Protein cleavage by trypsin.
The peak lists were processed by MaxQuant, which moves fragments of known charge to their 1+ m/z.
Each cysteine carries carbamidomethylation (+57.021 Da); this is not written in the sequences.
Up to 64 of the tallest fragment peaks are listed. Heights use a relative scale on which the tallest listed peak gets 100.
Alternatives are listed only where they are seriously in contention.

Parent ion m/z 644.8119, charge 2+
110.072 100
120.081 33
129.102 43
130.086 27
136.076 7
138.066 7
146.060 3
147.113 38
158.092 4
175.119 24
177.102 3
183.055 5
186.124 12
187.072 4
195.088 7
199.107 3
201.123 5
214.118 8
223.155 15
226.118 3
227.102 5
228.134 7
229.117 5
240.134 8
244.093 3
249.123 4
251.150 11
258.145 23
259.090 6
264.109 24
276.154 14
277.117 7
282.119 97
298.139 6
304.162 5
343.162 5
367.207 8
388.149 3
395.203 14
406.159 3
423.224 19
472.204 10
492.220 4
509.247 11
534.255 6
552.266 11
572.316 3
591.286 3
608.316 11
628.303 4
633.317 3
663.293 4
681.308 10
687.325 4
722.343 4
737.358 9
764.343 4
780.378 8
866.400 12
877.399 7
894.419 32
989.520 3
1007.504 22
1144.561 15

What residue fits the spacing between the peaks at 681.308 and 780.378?
They sit 99.070 apart, and that matches valine (V) (residue mass 99.068).

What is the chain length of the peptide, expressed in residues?
The peptide has 11 residues.

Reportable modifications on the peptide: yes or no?
No reportable modification.

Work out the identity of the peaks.
y1 +K 147.11; y2 +E 276.15; y3 +F 423.22; y4 +E 552.27; y5 +E 681.31; y6 +V 780.38; y7 +N 894.42; y8 +I 1007.50; y9 +H 1144.56; b3 +SGH 282.12; b4 +I 395.20; b5 +N 509.25; b6 +V 608.32; b7 +E 737.36; b8 +E 866.40; y1-H2O 129.10; y1-NH3 130.09; y2-H2O 258.15; y4-H2O 534.26; y5-H2O 663.29; y7-NH3 877.40; b3-H2O 264.11; b5-NH3 492.22; b6-NH3 591.29; a4 367.21; internal NV-CO 186.12; internal GH 195.09; internal VE-CO 201.12; internal NV 214.12; internal HI-CO 223.16; internal IN 228.13; internal VE 229.12; internal EF-CO 249.12; internal HI 251.15; internal EE 259.09; internal EF 277.12; internal NVE 343.16; internal EEF-H2O 388.15; internal EEF 406.16; internal NVEE 472.20; immonium H 110.07; immonium F 120.08

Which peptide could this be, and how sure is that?
SGHINVEEFEK
Certainty: 99%
Other contenders: none close